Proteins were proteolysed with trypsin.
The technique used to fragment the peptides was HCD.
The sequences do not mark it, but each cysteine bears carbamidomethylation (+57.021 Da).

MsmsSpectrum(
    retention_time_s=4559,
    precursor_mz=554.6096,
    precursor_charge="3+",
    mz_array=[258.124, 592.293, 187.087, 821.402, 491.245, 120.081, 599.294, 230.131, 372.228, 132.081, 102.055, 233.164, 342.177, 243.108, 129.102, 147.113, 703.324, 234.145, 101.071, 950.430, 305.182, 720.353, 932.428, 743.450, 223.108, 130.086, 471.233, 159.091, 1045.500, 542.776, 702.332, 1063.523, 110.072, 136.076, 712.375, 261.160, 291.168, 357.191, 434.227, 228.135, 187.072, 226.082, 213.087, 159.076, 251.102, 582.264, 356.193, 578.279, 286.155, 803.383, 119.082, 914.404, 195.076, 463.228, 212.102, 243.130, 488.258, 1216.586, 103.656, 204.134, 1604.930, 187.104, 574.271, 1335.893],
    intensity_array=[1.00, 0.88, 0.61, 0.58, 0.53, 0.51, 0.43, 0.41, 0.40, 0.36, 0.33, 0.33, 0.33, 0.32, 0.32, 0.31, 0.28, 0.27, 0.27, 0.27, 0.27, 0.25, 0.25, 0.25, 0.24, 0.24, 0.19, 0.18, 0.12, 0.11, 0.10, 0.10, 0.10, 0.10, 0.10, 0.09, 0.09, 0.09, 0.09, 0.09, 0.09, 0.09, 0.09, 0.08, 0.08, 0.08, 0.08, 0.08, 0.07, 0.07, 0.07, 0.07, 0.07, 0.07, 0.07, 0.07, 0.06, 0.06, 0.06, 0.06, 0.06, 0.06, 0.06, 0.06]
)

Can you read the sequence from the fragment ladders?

Precursor (3+) at m/z 554.6096: neutral mass 1660.807 Da.

Reading the y ions from the C-terminus, with water plus a proton (19.018) as the start:
y1 147.113: +128.095 = K
y2 234.145: +87.032 = S
y3 305.182: +71.037 = A
y4 434.227: +129.045 = E
y5 491.245: +57.018 = G
y6 592.293: +101.048 = T
y7 720.353: +128.060 = Q
y8 821.402: +101.049 = T
y9 950.430: +129.028 = E
y10 1063.523: +113.093 = L/I
Gap between the last y ion and the whole peptide (MH+): 598.29 = a stretch that the mass alone does not identify

Here is the b series, read from the N-terminus and starting from a proton (1.007):
b2 258.124: +257.117 = maybe A + W, or E + Q; order not shown
b3 357.191: +99.067 = V
b4 471.233: +114.042 = N
b5 599.294: +128.061 = Q
b6 712.375: +113.081 = L/I

That gives [257.117]VNQLETQTGEASK; these steps do not settle the rest. L stands for leucine or isoleucine, which have the same mass.

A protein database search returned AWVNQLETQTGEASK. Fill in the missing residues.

AW weighs 257.116, for the gap of 257.117.
Its calculated mass is 1660.806 Da, and the precursor gives 1660.807.

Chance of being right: 0.99
Matched peaks: 258.12 b2, 592.29 y6, 821.40 y8, 491.25 y5, 599.29 b5, 230.13 a2, 102.06 Imm-E, 342.18 internal VNQ, 243.11 internal NQ, 129.10 y1-H2O, 147.11 y1, 703.32 y7-NH3, 234.15 y2, 101.07 Imm-Q, 950.43 y9, 305.18 y3, 720.35 y7, 932.43 y9-H2O, 130.09 y1-NH3, 471.23 b4, 159.09 Imm-W, 1045.50 y10-H2O, 702.33 y7-H2O, 1063.52 y10, 712.38 b6, 357.19 b3, 434.23 y4, 187.07 internal GE, 159.08 internal TG, 582.26 b5-NH3, 356.19 internal NQL, 286.16 internal WV, 803.38 y8-H2O